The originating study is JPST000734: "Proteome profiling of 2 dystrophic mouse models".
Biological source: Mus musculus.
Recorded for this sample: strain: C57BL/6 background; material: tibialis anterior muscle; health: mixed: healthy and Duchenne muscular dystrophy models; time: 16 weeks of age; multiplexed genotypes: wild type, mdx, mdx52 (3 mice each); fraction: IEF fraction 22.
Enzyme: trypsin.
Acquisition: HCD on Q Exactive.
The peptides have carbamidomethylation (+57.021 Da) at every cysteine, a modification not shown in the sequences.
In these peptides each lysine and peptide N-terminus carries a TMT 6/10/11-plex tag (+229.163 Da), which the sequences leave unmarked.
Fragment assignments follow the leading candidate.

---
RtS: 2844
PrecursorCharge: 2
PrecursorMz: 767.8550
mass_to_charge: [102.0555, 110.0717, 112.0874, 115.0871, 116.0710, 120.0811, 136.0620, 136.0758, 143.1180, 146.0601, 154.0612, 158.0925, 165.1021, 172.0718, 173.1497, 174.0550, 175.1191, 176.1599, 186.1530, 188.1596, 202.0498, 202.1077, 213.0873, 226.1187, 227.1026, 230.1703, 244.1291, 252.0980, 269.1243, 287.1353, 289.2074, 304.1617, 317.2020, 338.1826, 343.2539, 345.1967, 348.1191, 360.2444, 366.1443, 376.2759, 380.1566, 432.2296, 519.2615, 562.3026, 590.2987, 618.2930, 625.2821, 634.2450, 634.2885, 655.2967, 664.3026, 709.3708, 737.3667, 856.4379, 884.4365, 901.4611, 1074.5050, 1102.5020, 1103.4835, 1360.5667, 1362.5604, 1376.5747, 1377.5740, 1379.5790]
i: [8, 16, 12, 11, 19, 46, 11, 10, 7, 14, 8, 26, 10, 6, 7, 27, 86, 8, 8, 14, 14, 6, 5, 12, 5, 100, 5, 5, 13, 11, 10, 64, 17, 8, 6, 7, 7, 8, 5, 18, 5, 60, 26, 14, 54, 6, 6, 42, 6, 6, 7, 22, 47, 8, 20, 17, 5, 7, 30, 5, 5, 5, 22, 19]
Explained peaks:
102.0555	imm(E)
112.0874	imm(R-NH3)
120.0811	imm(F)
158.0925	y1-NH3
175.1191	y1
230.1703	whole tag
287.1353	y2-NH3
289.2074	a1
304.1617	y2
317.2020	b1
348.1191	int. W(diox)E
366.1443	int. FW(diox)
432.2296	b2
519.2615	b3
562.3026	a4
590.2987	b4
634.2450	y4-NH3
709.3708	a5
737.3667	b5
856.4379	a6
884.4365	b6
1074.5050	a7
1102.5020	b7
1103.4835	y8
Suggested sequence: SDSAFFW(diox)EER
Estimated confidence: 90%
Competing matches: none
Intensity explained: 65%; Bond coverage: 9 of 9; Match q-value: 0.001; Measured neutral mass: 1533.695 Da; Residues the ladder does not order: none